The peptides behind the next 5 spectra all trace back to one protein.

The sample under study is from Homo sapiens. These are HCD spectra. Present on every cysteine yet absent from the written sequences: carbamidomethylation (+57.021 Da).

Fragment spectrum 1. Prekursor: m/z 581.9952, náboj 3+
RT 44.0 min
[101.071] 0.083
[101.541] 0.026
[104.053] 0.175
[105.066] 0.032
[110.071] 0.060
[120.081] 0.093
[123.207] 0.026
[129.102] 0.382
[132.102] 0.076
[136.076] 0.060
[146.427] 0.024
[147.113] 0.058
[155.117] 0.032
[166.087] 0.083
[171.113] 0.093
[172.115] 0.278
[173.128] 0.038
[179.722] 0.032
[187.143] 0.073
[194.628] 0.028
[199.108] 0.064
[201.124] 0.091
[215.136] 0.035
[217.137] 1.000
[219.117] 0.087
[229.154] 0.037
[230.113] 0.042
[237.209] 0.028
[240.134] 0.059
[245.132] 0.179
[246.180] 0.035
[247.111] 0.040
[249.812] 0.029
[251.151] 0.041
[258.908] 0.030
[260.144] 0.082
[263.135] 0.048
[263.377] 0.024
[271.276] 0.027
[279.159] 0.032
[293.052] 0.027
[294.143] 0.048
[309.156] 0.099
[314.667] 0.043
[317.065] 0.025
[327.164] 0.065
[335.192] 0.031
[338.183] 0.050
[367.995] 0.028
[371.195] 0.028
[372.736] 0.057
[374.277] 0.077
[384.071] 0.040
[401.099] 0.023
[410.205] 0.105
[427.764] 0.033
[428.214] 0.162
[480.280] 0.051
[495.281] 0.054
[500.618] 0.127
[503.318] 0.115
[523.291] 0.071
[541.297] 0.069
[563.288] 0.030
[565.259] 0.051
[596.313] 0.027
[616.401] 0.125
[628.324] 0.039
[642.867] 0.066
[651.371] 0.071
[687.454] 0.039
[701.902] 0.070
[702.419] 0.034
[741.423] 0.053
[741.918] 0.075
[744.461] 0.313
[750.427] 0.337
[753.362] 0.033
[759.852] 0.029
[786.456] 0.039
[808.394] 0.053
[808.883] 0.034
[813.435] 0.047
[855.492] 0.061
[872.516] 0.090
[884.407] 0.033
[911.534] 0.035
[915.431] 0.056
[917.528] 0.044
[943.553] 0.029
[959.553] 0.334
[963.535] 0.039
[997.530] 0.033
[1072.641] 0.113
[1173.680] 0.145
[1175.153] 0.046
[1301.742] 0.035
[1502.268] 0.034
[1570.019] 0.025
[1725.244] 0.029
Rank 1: MLPTQTISQGAIEKVK (prob. 0.99)
Explained peaks: 101.071 is imm Q; 104.053 is imm M; 129.102 is y1-H2O; 147.113 is y1; 171.113 is internal PT-CO; 173.128 is internal IS-CO; 199.108 is internal PT; 201.124 is internal IS; 217.137 is a2; 229.154 is y2-NH3; 230.113 is internal TQ; 245.132 is b2; 246.180 is y2; 309.156 is internal PTQ-H2O; 327.164 is internal PTQ; 371.195 is internal GAIE; 372.736 is y7++; 374.277 is y3; 427.764 is y8-H2O++; 428.214 is internal PTQT; 480.280 is y9++; 500.618 is y14+++; 503.318 is y4; 541.297 is internal PTQTI; 616.401 is y5; 642.867 is y12-NH3++; 651.371 is y12++; 701.902 is y13++; 741.423 is y14-H2O++; 741.918 is y14-NH3++; 744.461 is y7; 750.427 is y14++; 855.492 is y8-NH3; 872.516 is y8; 959.553 is y9; 1072.641 is y10; 1173.680 is y11; 1301.742 is y12

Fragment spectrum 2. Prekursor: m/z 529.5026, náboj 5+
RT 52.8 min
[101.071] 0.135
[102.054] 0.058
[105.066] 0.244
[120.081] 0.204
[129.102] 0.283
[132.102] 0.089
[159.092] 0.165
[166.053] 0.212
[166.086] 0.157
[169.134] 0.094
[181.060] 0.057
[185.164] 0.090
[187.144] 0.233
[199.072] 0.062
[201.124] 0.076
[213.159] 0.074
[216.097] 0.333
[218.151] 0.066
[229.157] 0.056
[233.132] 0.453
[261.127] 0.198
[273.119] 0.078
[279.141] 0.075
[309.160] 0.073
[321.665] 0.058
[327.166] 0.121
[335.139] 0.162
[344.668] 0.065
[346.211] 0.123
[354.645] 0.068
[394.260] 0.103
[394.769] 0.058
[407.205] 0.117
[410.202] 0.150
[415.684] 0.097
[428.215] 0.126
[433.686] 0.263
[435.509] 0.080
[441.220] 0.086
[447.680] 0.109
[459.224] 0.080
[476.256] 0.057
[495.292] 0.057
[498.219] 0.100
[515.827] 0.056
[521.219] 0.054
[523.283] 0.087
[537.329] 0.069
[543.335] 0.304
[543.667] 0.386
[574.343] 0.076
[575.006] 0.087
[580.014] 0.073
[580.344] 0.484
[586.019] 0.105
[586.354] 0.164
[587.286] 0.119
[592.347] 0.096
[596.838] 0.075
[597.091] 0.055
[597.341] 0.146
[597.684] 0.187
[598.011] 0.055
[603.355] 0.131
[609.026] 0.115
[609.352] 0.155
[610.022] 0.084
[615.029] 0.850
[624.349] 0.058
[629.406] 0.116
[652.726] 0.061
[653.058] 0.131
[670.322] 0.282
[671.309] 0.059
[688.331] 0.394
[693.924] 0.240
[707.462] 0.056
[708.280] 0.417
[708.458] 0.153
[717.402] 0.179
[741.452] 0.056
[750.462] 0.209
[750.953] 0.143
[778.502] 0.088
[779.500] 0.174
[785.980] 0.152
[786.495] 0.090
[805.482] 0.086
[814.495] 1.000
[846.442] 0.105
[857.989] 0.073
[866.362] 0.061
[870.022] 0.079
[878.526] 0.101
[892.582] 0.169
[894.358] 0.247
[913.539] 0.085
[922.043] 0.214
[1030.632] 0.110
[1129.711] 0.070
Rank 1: M(+15.99)LPTQTISQGAIEKVKDATRKIAK (prob. 0.99)
Explained peaks: 101.071 is imm Q; 102.054 is imm E; 129.102 is y1-H2O; 201.124 is y2-NH3; 218.151 is y2; 233.132 is a2; 261.127 is b2; 273.119 is internal SQG; 327.166 is internal PTQ; 394.260 is y7++; 428.215 is internal PTQT; 441.220 is b4-H2O; 459.224 is b4; 515.827 is y9++; 543.335 is y15+++; 543.667 is y15+++ isotope; 586.019 is y16+++; 586.354 is y16+++ isotope; 587.286 is b5; 615.029 is y17+++; 629.406 is y11++; 652.726 is y18+++; 653.058 is y18+++ isotope; 670.322 is b6-H2O; 671.309 is b6-NH3; 688.331 is b6; 693.924 is y12++; 741.452 is y13-H2O++; 750.462 is y13++; 785.980 is y14++; 805.482 is y15-H2O++; 814.495 is y15++; 870.022 is y16-NH3++; 878.526 is y16++; 913.539 is y17-NH3++; 922.043 is y17++; 1030.632 is y9; 1129.711 is y10

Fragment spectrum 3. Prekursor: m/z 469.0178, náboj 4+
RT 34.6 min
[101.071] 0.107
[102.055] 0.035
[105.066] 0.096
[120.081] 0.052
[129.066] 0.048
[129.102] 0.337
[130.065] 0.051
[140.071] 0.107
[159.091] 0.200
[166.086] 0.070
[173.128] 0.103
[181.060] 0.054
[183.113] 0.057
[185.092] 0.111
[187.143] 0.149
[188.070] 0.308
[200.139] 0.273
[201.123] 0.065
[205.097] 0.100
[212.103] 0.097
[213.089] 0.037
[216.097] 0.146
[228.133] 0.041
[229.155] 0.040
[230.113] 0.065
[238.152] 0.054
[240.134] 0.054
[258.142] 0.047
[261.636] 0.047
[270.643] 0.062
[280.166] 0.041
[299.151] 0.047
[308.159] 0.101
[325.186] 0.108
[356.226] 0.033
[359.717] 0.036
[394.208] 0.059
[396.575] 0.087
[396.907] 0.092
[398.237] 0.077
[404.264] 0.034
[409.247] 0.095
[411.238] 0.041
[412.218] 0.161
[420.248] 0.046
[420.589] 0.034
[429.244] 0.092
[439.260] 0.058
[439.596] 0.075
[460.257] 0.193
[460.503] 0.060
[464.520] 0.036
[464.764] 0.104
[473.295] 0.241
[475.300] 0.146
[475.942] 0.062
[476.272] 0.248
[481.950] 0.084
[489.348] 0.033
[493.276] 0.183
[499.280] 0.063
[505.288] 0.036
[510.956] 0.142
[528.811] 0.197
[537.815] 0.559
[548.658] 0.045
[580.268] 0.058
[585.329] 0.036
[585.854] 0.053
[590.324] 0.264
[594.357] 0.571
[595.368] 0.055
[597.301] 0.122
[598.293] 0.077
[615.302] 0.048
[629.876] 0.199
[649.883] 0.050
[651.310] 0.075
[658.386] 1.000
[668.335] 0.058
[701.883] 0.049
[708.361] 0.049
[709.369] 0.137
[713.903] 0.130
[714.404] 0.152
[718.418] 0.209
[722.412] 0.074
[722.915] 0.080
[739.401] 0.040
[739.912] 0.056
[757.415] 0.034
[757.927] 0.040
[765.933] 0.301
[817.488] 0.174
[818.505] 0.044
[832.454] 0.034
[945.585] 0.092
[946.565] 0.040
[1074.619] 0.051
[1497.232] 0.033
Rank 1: QTISQGAIEKVKDATRK (prob. 0.99)
Explained peaks: 101.071 is a1; 102.055 is imm E; 129.066 is internal GA; 129.102 is y1-H2O; 173.128 is internal IS-CO; 183.113 is internal IS-H2O; 201.123 is internal IS; 212.103 is b2-H2O; 213.089 is b2-NH3; 216.097 is internal SQ; 230.113 is b2; 238.152 is y4++; 240.134 is internal EK-H2O; 258.142 is internal EK; 325.186 is b3-H2O; 359.717 is y6++; 396.575 is y10+++; 396.907 is y10+++ isotope; 404.264 is y3; 409.247 is y7++; 412.218 is b4-H2O; 420.248 is y11+++; 439.260 is y12+++; 439.596 is y12+++ isotope; 464.520 is precursor-H2O++++; 464.764 is precursor-NH3++++; 473.295 is y8++; 475.300 is y4; 481.950 is y13+++; 510.956 is y14+++; 528.811 is y9-H2O++; 537.815 is y9++; 548.658 is y15+++; 590.324 is y5; 594.357 is y10++; 597.301 is b6-H2O; 615.302 is b6; 629.876 is y11++; 658.386 is y12++; 668.335 is b7-H2O; 713.903 is y13-NH3++; 714.404 is y13-NH3++ isotope; 718.418 is y6; 722.412 is y13++; 722.915 is y13++ isotope; 757.415 is y14-NH3++; 765.933 is y14++; 817.488 is y7; 945.585 is y8; 1074.619 is y9

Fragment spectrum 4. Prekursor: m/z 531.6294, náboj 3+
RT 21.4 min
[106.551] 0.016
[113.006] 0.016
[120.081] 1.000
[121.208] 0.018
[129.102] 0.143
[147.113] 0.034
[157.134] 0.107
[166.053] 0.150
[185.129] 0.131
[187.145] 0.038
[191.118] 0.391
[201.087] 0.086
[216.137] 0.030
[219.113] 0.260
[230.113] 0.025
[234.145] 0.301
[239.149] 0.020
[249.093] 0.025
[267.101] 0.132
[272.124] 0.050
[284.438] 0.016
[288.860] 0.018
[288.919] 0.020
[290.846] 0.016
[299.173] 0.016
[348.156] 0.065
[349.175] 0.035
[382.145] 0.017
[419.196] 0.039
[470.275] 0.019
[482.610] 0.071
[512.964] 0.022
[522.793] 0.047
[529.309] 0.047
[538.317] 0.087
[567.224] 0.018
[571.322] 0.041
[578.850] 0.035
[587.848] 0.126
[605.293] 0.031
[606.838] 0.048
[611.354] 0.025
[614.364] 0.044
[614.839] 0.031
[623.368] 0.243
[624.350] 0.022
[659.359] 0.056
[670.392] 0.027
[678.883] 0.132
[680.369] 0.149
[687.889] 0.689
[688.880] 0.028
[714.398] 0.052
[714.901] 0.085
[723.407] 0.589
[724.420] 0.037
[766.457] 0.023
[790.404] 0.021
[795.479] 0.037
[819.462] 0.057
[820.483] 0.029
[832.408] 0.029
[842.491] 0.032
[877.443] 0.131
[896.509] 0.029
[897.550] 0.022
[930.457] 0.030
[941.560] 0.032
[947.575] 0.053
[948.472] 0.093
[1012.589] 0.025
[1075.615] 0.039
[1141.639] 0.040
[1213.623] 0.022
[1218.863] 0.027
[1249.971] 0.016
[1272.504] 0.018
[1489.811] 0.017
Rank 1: FAEAVQKSRKVDSK (prob. 0.99)
Explained peaks: 120.081 is imm F; 129.102 is y1-H2O; 147.113 is y1; 191.118 is a2; 201.087 is internal AE; 216.137 is y2-H2O; 219.113 is b2; 234.145 is y2; 272.124 is internal AEA; 299.173 is internal AVQ; 348.156 is b3; 349.175 is y3; 419.196 is b4; 482.610 is y13+++; 529.309 is y9-H2O++; 538.317 is y9++; 578.850 is y10-H2O++; 587.848 is y10++; 614.364 is y11-H2O++; 623.368 is y11++; 678.883 is y12-H2O++; 680.369 is b12++; 687.889 is y12++; 714.398 is y13-H2O++; 714.901 is y13-NH3++; 723.407 is y13++; 819.462 is y7; 947.575 is y8; 1075.615 is y9

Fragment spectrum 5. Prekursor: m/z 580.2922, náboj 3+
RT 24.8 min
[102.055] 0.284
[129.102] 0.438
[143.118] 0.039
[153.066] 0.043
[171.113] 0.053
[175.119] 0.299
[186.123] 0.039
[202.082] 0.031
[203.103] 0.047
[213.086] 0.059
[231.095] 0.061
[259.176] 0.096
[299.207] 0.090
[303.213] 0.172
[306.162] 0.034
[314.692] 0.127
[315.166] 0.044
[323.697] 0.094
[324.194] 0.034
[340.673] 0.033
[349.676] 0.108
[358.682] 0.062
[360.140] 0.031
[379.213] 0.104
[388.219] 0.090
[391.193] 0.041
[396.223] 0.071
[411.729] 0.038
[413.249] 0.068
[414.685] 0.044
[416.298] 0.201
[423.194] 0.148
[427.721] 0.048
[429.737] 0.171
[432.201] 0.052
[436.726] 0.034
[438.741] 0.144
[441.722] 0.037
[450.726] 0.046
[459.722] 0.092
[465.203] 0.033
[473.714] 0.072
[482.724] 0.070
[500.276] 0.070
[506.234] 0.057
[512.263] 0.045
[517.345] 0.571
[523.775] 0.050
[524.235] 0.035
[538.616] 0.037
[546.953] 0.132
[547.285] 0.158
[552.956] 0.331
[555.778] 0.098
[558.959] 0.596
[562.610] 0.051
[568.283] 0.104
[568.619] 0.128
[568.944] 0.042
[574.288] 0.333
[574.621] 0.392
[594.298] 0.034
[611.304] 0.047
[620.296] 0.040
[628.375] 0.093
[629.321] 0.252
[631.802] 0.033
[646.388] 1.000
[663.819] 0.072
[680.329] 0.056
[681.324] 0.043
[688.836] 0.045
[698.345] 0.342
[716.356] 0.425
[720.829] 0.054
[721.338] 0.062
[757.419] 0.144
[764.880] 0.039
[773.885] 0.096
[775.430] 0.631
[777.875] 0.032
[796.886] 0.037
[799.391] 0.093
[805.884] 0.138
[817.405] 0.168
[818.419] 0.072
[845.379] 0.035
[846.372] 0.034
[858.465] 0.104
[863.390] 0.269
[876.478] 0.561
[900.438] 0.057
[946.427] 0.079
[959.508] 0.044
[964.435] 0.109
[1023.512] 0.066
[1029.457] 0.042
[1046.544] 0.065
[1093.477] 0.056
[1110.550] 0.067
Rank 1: KGLNSESM(+15.99)TEETLKR (prob. 0.99)
Explained peaks: 102.055 is imm E; 143.118 is internal GL-CO; 171.113 is internal GL; 175.119 is y1; 186.123 is b2; 202.082 is internal NS; 203.103 is internal TE-CO; 213.086 is internal TE-H2O; 231.095 is internal TE; 259.176 is y4++; 299.207 is b3; 303.213 is y2; 306.162 is b6-H2O++; 314.692 is y5-H2O++; 315.166 is b6++; 323.697 is y5++; 349.676 is b7-H2O++; 358.682 is b7++; 360.140 is internal TEE; 379.213 is y6-H2O++; 388.219 is y6++; 396.223 is b4-NH3; 413.249 is b4; 416.298 is y3; 423.194 is b8-H2O++; 429.737 is y7-H2O++; 432.201 is b8++; 438.741 is y7++; 473.714 is b9-H2O++; 482.724 is b9++; 500.276 is b5; 512.263 is y8++; 517.345 is y4; 523.775 is y9-CH4SO++; 555.778 is y9++; 558.959 is precursor-CH4SO+++; 574.288 is precursor-H2O+++; 574.621 is precursor-NH3+++; 620.296 is y10++; 628.375 is y5-H2O; 629.321 is b6; 646.388 is y5; 663.819 is y11++; 688.836 is y12-CH4SO++; 698.345 is b7-H2O; 716.356 is b7; 720.829 is y12++; 757.419 is y6-H2O; 773.885 is y14-CH4SO++; 775.430 is y6; 796.886 is y14-H2O++; 799.391 is b8-CH4SO; 805.884 is y14++; 845.379 is b8-H2O; 846.372 is b8-NH3; 858.465 is y7-H2O; 863.390 is b8; 876.478 is y7; 900.438 is b9-CH4SO; 946.427 is b9-H2O; 959.508 is y8-CH4SO; 964.435 is b9; 1023.512 is y8; 1046.544 is y9-CH4SO; 1093.477 is b10; 1110.550 is y9

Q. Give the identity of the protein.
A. Carbamoyl-phosphate synthase [ammonia], mitochondrial (CPS1, P31327).

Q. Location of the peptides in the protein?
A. KGLNSESMTEETLKR (892-906), MLPTQTISQGAIEKVK (1209-1224), MLPTQTISQGAIEKVKDATRKIAK (1209-1232), QTISQGAIEKVKDATRK (1213-1229), FAEAVQKSRKVDSK (1473-1486).

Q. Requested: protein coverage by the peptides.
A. 4% (53 of 1500 residues).